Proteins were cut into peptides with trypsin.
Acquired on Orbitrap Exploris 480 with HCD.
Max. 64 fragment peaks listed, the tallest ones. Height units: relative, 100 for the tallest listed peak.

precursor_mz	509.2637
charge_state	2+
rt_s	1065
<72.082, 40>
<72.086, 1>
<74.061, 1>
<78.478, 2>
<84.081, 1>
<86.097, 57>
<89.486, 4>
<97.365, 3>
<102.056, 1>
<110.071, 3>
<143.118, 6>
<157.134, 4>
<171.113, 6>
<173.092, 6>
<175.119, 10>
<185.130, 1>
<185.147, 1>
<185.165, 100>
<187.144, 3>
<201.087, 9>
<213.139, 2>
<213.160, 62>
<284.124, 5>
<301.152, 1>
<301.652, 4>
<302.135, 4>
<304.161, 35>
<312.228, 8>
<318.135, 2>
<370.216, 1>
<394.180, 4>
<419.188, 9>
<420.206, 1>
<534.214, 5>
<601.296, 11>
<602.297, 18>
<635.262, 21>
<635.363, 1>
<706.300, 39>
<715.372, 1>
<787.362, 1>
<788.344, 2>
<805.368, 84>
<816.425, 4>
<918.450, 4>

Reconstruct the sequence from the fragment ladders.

The precursor at m/z 509.2637, charge 2+, has a neutral mass of 1016.513 Da.

From a start of water plus a proton (19.018), the y ions read from the C-terminal end:
y1 175.119: +156.101 = R
y2 304.161: +129.042 = E
y3 419.188: +115.027 = D
y4 534.214: +115.026 = D
y5 635.262: +101.048 = T
y6 706.300: +71.038 = A
y7 805.368: +99.068 = V
y8 918.450: +113.082 = L/I
Subtracting the last y ion from MH+: 99.07 = V

b fragments, read from the N-terminus, starting with one proton (1.007):
b2 213.160: +212.153 = a mass that would fit L/I + V
b3 312.228: +99.068 = V

VIVATDDER matches; calculated mass 1016.514 Da. Telling L from I takes more than these masses.

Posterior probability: 0.99
Assigned peaks: {"185.165": "a(2)+", "805.368": "y(7)+", "213.160": "b(2)+", "86.097": "imm L/I", "72.082": "imm V", "706.300": "y(6)+", "304.161": "y(2)+", "635.262": "y(5)+", "175.119": "y(1)+", "419.188": "y(3)+", "312.228": "b(3)+", "171.113": "internal-VA", "173.092": "internal-AT", "143.118": "internal-VA-CO", "534.214": "y(4)+", "918.450": "y(8)+", "394.180": "y(7)-H2O++", "788.344": "y(7)-NH3+", "318.135": "y(5)++", "787.362": "y(7)-H2O+", "102.056": "imm E", "74.061": "imm T"}